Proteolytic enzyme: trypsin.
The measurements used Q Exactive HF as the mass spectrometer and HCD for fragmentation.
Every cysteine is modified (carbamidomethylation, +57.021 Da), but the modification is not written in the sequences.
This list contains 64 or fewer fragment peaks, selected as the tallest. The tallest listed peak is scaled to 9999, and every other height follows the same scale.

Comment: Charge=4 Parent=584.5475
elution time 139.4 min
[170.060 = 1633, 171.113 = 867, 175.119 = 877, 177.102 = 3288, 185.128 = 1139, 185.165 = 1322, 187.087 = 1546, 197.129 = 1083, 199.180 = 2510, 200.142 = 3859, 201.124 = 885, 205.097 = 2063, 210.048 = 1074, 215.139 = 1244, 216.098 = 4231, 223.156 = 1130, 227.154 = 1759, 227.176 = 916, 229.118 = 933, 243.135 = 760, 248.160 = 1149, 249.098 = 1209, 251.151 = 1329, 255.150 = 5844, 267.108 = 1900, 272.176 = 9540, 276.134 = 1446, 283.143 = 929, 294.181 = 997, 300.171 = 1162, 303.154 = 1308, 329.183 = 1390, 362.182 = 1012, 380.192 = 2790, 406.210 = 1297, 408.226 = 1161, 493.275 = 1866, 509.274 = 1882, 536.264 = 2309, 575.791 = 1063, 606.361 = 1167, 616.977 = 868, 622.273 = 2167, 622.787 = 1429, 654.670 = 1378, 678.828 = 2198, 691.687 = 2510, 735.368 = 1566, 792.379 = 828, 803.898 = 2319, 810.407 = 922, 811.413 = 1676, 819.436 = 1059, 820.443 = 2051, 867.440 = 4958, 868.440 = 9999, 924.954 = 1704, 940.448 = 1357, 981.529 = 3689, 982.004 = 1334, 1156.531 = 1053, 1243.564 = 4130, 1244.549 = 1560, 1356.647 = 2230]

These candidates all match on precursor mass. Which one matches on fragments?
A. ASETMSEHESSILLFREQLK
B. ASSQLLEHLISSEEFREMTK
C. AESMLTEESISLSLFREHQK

B

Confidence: 0.99
Peak identities: y2 248.160, internal-SQL 329.183, internal-LEH-H2O 362.182, internal-LEH 380.192, y6^2+ 406.210, internal-LLEH 493.275, y13^3+ 536.264, y15^3+ 616.977, y16^3+ 654.670, y11^2+ 678.828, y12^2+ 735.368, y13^2+ 803.898, y6 811.413, y15^2+ 924.954, y7 940.448, y9 1156.531, y10 1243.564, y11 1356.647